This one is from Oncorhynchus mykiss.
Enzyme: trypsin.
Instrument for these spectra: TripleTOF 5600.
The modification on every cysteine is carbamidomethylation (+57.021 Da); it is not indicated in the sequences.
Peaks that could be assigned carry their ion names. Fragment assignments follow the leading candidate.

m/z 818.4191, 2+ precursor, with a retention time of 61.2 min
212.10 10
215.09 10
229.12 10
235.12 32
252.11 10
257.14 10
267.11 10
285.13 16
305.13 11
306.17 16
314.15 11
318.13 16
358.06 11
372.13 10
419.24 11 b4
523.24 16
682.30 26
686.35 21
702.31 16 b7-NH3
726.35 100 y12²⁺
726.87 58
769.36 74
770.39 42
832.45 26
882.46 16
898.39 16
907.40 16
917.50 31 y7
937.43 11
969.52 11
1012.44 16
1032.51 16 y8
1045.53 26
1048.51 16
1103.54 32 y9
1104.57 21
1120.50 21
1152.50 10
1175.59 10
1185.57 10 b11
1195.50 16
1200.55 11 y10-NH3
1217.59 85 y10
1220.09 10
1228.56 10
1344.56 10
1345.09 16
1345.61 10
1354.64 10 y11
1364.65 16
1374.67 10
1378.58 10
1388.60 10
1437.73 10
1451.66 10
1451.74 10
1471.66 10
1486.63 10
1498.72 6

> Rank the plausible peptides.
LAPHNADFAFTLYR
Posterior probability: 99%